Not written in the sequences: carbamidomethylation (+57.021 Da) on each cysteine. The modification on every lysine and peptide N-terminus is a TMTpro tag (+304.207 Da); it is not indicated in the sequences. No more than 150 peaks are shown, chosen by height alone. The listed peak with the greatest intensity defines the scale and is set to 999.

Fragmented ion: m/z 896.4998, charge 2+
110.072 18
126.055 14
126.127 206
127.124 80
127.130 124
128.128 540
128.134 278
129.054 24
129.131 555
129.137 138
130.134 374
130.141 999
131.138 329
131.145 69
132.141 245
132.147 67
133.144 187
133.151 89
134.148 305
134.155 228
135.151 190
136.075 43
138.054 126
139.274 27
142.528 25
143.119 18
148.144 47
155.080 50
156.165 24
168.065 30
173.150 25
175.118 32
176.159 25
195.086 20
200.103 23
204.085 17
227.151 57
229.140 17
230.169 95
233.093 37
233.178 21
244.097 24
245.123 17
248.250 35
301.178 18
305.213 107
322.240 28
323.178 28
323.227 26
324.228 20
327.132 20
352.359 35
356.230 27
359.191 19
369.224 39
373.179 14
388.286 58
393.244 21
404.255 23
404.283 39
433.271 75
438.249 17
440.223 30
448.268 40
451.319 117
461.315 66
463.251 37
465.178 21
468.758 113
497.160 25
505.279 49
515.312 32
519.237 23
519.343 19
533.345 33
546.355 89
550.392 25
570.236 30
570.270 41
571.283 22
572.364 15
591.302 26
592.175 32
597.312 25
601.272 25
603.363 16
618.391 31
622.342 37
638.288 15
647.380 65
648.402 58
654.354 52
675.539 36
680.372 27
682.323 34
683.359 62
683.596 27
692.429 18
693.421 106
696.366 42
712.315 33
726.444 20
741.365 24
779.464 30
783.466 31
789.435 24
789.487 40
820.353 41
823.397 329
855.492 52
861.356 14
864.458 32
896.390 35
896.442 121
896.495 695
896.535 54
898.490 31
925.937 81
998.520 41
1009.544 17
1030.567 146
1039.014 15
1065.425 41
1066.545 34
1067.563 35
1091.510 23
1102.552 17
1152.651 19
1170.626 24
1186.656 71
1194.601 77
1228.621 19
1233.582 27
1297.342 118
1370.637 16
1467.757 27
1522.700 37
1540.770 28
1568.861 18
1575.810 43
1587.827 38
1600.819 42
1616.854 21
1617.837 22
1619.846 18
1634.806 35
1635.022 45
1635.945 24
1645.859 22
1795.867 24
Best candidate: QIFSNDGQFK [0.90]
Mods: only the fixed ones
Calculated monoisotopic mass: 1790.9812 Da
Mass error: +2.1 ppm
Matched intensity: 59%
Protein: Tripartite motif-containing protein 2 (TRIM2, Q9C040)
Species: Homo sapiens
Observed mass: 1790.985 Da
Specificity: one end was not made by the enzyme
What each peak is: 451.319 is y(1)+, 726.444 is y(3)+, 783.466 is y(4)+, 898.490 is y(5)+, 433.271 is b(1)+, 546.355 is b(2)+, 693.421 is b(3)+, 1066.545 is b(7)+, 1194.601 is b(8)+, 1228.621 is y(8)-H2O+, 896.495 is parent++, 305.213 is whole tag, 126.127 is reporter ion, 127.124 is reporter ion, 127.130 is reporter ion, 128.128 is reporter ion, 128.134 is reporter ion, 129.131 is reporter ion, 129.137 is reporter ion, 130.134 is reporter ion, 130.141 is reporter ion, 131.138 is reporter ion, 131.145 is reporter ion, 132.141 is reporter ion, 132.147 is reporter ion, 133.144 is reporter ion, 133.151 is reporter ion, 134.148 is reporter ion, 134.155 is reporter ion, 135.151 is reporter ion

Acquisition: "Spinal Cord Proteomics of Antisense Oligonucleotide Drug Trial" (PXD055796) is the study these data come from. In terms of species, the sample is from Homo sapiens. Urea lysis, LysC/trypsin digestion, HLB desalting, TMT labelling with a pooled internal standard per batch, high-pH reversed-phase offline fractionation, nano C18 180-min gradient, data-dependent HCD MS/MS on Orbitrap Astral. Conditions of this sample: run type: fraction series; material: spinal cord tissue; extract: high-pH reversed-phase peptide fraction; fraction: 05. The digesting enzyme was trypsin. MS/MS on Orbitrap Astral, fragmentation by HCD.